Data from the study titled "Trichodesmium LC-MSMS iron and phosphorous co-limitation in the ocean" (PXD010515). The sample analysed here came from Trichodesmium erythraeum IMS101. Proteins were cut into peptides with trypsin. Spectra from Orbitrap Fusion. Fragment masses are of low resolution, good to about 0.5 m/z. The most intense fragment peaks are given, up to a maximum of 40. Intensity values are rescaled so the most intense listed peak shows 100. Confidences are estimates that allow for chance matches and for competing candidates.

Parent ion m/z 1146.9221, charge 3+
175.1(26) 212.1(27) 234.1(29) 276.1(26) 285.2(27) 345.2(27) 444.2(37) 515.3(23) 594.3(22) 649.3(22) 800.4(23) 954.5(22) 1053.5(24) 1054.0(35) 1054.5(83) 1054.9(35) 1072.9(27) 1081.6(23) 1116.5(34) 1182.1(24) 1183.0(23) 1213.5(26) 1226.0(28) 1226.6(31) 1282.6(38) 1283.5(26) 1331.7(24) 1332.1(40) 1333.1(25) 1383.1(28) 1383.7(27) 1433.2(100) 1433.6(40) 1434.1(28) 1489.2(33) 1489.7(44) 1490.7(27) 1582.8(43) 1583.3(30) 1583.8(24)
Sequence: M[Oxidation]KSVITTVISAADAAGRFPSTSDLESVQGSIQR 0.90
Modifications: oxidation on M1
Formula: C145H244N42O52S
Calculated mass: 3437.7460 Da
Precursor error: -0.5 ppm
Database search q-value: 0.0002
Protein match: Phycobilisome protein (Tery_0996, Q117F0)
Position in protein: 1-33
Precursor neutral mass: 3437.744 Da
Stretches of unproven order: M1-K2, S3-V4, A11-D13, A14-D23, L24-Q32
Matched peaks:
175.1(26) [y1] 212.1(27) [unassigned] 234.1(29) [unassigned] 276.1(26) [b2] 285.2(27) [y2-H2O] 345.2(27) [b3-H2O or y6^2] 444.2(37) [b4-H2O] 515.3(23) [unassigned] 594.3(22) [unassigned] 649.3(22) [unassigned] 800.4(23) [unassigned] 954.5(22) [unassigned] 1053.5(24) [unassigned] 1054.0(35) [y20^2] 1054.5(83) [unassigned] 1054.9(35) [unassigned] 1072.9(27) [unassigned] 1081.6(23) [unassigned] 1116.5(34) [y10] 1182.1(24) [y23^2] 1183.0(23) [unassigned] 1213.5(26) [y11-H2O] 1226.0(28) [y24^2] 1226.6(31) [unassigned] 1282.6(38) [y25^2] 1283.5(26) [unassigned] 1331.7(24) [unassigned] 1332.1(40) [y26^2] 1333.1(25) [unassigned] 1383.1(28) [unassigned] 1383.7(27) [unassigned] 1433.2(100) [y28^2] 1433.6(40) [unassigned] 1434.1(28) [unassigned] 1489.2(33) [unassigned] 1489.7(44) [y29^2] 1490.7(27) [unassigned] 1582.8(43) [y31^2] 1583.3(30) [unassigned] 1583.8(24) [unassigned]